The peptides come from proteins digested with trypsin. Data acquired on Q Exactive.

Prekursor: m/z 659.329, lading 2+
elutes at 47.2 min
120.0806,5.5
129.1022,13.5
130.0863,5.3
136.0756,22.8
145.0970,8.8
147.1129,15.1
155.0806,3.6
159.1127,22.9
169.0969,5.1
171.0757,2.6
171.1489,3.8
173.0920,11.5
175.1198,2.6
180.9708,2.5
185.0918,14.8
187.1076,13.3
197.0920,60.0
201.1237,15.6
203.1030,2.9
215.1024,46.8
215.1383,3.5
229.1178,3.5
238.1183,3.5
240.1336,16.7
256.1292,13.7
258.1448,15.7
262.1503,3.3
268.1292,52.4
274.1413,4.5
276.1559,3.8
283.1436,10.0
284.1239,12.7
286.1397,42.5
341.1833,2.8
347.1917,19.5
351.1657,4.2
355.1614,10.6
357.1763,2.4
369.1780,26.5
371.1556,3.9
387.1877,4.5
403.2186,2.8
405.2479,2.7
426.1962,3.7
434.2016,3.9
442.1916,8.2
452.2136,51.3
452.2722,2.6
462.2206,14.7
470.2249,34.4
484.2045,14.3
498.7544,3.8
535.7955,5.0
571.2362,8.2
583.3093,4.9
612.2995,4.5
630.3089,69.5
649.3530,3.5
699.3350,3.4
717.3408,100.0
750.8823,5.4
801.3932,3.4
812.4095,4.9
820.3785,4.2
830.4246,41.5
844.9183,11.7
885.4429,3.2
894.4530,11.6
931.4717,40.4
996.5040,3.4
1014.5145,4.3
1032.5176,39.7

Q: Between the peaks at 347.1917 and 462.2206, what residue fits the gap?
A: It works out to 115.0289, which fits aspartate (D) (residue mass 115.0269).

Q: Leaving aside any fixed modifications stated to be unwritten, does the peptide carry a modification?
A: Yes, this peptide has acetylation on the N-terminus.

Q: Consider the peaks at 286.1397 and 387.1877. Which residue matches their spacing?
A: It works out to 101.0480, which fits threonine (T) (residue mass 101.0477).

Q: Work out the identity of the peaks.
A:
147.1129 → y1 +K
276.1559 → y2 +E
347.1917 → y3 +A
462.2206 → y4 +D
630.3089 → y6 +PA
717.3408 → y7 +S
830.4246 → y8 +L
931.4717 → y9 +T
1032.5176 → y10 +T
215.1024 → b2 +(ac)-AT
286.1397 → b3 +A
387.1877 → b4 +T
129.1022 → y1-18
130.0863 → y1-17
612.2995 → y6-18
699.3350 → y7-18
812.4095 → y8-18
1014.5145 → y10-18
197.0920 → b2-18
268.1292 → b3-18
369.1780 → b4-18
470.2249 → b5-18
583.3093 → b6-18
187.1076 → a2
258.1448 → a3
145.0970 → TA-28 internal
155.0806 → TA-18 internal
169.0969 → PA internal
173.0920 → TA internal
185.0918 → SP internal
201.1237 → LS internal
203.1030 → TT internal
215.1383 → TL internal
238.1183 → SPA-18 internal
256.1292 → SPA internal
274.1413 → TAT internal
284.1239 → PAD internal
355.1614 → PADA internal
371.1556 → SPAD internal
403.2186 → TTLS internal
484.2045 → PADAE internal

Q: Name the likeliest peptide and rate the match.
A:
1. (ac)-ATATTLSPADAEK | firm, 99%

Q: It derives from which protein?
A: UTP--glucose-1-phosphate uridylyltransferase (LOC101248935, A0A3Q7IRS4), residues 2 to 14.

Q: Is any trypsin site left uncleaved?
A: None present.

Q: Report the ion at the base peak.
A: At m/z 717.3408: y7, corresponding to the last 7 residues (SPADAEK), charge 1+.